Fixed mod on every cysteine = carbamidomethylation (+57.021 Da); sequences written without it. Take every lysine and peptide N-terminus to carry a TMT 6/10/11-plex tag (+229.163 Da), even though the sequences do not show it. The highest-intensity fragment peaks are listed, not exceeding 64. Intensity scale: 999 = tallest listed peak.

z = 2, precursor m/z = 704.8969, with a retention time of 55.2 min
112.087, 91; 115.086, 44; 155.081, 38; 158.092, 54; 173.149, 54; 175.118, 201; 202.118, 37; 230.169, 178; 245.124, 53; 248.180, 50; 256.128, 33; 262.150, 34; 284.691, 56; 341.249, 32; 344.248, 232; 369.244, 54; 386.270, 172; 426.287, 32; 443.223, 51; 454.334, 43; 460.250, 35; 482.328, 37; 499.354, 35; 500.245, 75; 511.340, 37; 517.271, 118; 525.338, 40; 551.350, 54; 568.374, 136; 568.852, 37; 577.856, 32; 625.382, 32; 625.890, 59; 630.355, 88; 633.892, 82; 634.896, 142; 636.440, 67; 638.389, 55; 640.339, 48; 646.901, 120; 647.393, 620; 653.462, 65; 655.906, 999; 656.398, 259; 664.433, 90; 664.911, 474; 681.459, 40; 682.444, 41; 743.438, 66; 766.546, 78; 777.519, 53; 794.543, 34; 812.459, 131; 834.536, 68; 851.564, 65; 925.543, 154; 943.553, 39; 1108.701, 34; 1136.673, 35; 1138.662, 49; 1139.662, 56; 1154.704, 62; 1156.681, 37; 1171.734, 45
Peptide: RLS(ph)IIGPTSR
Posterior probability: 99%
Could also be: none close
PTMs: phosphorylation on S3
Elemental formula: C55[13C]4H107N17[15N]O19P
Calculated mass: 1407.7802 Da
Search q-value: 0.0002
From protein: Mitogen-activated protein kinase kinase kinase 2 (MAP3K2, Q9Y2U5)
Residues: 151-160
Order taken from the database: P7-T8
Fragment annotation: 175.118 (y1+), 262.150 (y2+), 460.250 (y4+), 517.271 (y5+), 630.355 (y6+), 743.438 (y7+), 386.270 (b1+), 499.354 (b2+), 158.092 (y1-NH3+), 245.124 (y2-NH3+), 443.223 (y4-NH3+), 500.245 (y5-NH3+), 812.459 (y8-H3PO4+), 925.543 (y9-H3PO4+), 482.328 (b2-NH3+), 568.374 (b3-H3PO4+), 681.459 (b4-H3PO4+), 794.543 (b5-H3PO4+), 851.564 (b6-H3PO4+), 426.287 (b6-H3PO4++), 525.338 (b8-H3PO4++), 568.852 (b9-H3PO4++), 655.906 (precursor-H3PO4++), 155.081 (int(GP)), 256.128 (int(GPT)), 112.087 (immonium R-NH3), 230.169 (intact tag)

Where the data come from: The sample derives from Homo sapiens. Protein digestion was performed with trypsin. Instrument | Q Exactive.